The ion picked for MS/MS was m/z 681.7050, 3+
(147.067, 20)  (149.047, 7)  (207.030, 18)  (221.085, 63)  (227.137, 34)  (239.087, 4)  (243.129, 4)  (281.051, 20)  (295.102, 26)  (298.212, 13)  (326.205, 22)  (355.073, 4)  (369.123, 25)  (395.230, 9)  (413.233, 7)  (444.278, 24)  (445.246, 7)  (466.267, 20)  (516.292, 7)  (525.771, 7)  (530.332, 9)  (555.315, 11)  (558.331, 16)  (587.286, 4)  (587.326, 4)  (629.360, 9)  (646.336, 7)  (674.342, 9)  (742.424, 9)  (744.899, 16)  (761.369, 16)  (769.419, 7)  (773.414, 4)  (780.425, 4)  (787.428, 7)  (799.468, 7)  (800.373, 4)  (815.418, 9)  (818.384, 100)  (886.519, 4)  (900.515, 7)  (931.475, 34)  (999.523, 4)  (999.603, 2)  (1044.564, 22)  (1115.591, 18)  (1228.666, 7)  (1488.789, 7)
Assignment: (+42.01)-ALVSAAPYLALLGDSDPSLK
Match confidence: 0.99
PTMs: acetylation on the N-terminus
Theoretical neutral mass: 2042.0936 Da
Error: -0.2 ppm
Intensity explained: 57%
Bonds covered: 13 of 19
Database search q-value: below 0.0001
Observed mass: 2042.093 Da
Order not shown by the fragments: A1-L2, P7-Y8, S15-D16, P17-K20
Explained peaks:
(147.067, 20) [?]  (149.047, 7) [?]  (207.030, 18) [?]  (221.085, 63) [?]  (227.137, 34) [b2]  (239.087, 4) [?]  (243.129, 4) [?]  (281.051, 20) [?]  (295.102, 26) [?]  (298.212, 13) [a3]  (326.205, 22) [b3]  (355.073, 4) [?]  (369.123, 25) [?]  (395.230, 9) [b4-H2O]  (413.233, 7) [b4]  (444.278, 24) [y4]  (445.246, 7) [internal APYL]  (466.267, 20) [b5-H2O]  (516.292, 7) [?]  (525.771, 7) [?]  (530.332, 9) [?]  (555.315, 11) [b6]  (558.331, 16) [?]  (587.286, 4) [?]  (587.326, 4) [?]  (629.360, 9) [?]  (646.336, 7) [y6]  (674.342, 9) [?]  (742.424, 9) [?]  (744.899, 16) [y14^2+]  (761.369, 16) [y7]  (769.419, 7) [?]  (773.414, 4) [?]  (780.425, 4) [y15^2+]  (787.428, 7) [a8]  (799.468, 7) [?]  (800.373, 4) [y8-H2O]  (815.418, 9) [b8]  (818.384, 100) [y8]  (886.519, 4) [?]  (900.515, 7) [?]  (931.475, 34) [y9]  (999.523, 4) [?]  (999.603, 2) [?]  (1044.564, 22) [y10]  (1115.591, 18) [y11]  (1228.666, 7) [y12]  (1488.789, 7) [y14]

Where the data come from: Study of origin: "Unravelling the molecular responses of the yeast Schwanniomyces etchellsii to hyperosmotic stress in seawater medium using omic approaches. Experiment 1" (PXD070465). Sample details: organism: Schwanniomyces etchellsii; strain: CECT 11406; material: yeast cells. Protease: trypsin. Measurements were performed with TripleTOF 6600+ as the instrument.